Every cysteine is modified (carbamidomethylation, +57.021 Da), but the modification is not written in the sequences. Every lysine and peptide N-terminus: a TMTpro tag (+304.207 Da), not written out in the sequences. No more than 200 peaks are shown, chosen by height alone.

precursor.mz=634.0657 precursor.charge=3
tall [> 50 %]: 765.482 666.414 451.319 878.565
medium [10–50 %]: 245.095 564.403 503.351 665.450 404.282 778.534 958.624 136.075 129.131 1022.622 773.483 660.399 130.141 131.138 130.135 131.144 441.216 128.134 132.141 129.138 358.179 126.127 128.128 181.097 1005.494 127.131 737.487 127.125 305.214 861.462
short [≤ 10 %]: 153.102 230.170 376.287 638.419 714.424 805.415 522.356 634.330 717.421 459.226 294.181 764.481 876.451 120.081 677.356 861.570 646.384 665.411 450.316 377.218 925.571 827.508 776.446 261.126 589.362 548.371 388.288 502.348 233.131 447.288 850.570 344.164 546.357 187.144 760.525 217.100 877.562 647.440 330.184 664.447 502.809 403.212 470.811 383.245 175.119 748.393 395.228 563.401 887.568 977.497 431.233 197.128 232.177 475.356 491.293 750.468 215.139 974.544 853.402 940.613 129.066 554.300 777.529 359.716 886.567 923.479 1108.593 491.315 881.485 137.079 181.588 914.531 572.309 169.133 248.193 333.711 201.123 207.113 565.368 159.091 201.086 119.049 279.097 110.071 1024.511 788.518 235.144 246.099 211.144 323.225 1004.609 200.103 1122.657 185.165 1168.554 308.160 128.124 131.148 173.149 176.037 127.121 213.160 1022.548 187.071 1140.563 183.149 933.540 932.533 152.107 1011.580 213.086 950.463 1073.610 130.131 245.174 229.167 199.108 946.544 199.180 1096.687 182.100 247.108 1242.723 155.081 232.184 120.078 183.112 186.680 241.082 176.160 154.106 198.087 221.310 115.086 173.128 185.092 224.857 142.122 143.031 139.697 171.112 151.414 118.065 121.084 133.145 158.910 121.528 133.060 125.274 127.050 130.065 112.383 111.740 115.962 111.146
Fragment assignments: 451.319 -> y1+ +K, 564.403 -> y2+ +I, 665.450 -> y3+ +T, 778.534 -> y4+ +L, 925.571 -> y5+ +M[+15.9949], 1022.622 -> y6+ +P, 404.282 -> b1+ +V, 503.351 -> b2+ +V, 666.414 -> b3+ +Y, 765.482 -> b4+ +V, 878.565 -> b5+ +L, 1122.657 -> b7+ +PM[+15.9949], 647.440 -> y3-H2O+, 760.525 -> y4-H2O+, 861.570 -> y5-CH4SO+, 958.624 -> y6-CH4SO+, 1004.609 -> y6-H2O+, 502.809 -> y6-H2O++, 376.287 -> a1+, 475.356 -> a2+, 638.419 -> a3+, 737.487 -> a4+, 850.570 -> a5+, 183.149 -> internal LP-CO, 185.165 -> internal VL-CO, 187.144 -> internal LT-CO, 197.128 -> internal LT-H2O, 211.144 -> internal LP, 213.160 -> internal VL, 215.139 -> internal LT, 217.100 -> internal PM[+15.9949]-CO, 233.131 -> internal M[+15.9949]L-CO, 245.095 -> internal PM[+15.9949], 261.126 -> internal M[+15.9949]L, 358.179 -> internal LPM[+15.9949], 459.226 -> internal PM[+15.9949]LT, 572.309 -> internal PM[+15.9949]LTI, 136.075 -> imm Y, 305.214 -> whole tag, 126.127 -> tag reporter, 127.121 -> tag reporter, 127.125 -> tag reporter, 127.131 -> tag reporter, 128.124 -> tag reporter, 128.128 -> tag reporter, 128.134 -> tag reporter, 129.131 -> tag reporter, 129.138 -> tag reporter, 130.131 -> tag reporter, 130.135 -> tag reporter, 130.141 -> tag reporter, 131.138 -> tag reporter, 131.144 -> tag reporter, 131.148 -> tag reporter, 132.141 -> tag reporter, 133.145 -> tag reporter, 137.079 -> imm Y iso1, 246.099 -> internal PM[+15.9949] iso1
Candidates, best first:
  VVYVLPM[+15.9949]LTIK (confidence 99%)
PTMs: oxidation on M7; Molecular formula: C78[13C]14H156N14[15N]4O21S; Theoretical neutral mass: 1899.1764 Da; Error: -0.6 ppm; Matched intensity: 74%; Bond coverage: 10 of 10; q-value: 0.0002; Protein match: Leucine--tRNA ligase, cytoplasmic (Lars1, Q8BMJ2); Species: Mus musculus; Measured neutral mass: 1899.175 Da; Stretches of unproven order: none
Likely interfering peptide: GAVGALLVYDIAK, charge 3, m/z 633.39; its peaks: 522.356 -> y2+, 589.362 -> b4+, 660.399 -> b5+, 750.468 -> y4+, 773.483 -> b6+, 886.567 -> b7+

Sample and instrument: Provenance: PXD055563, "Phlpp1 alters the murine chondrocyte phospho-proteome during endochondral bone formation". Sample: Mus musculus. The sample: material: chondrocytes; extract: total protein (unenriched); fraction: 04. The protease used was trypsin. The spectra were recorded on Orbitrap Fusion Lumos.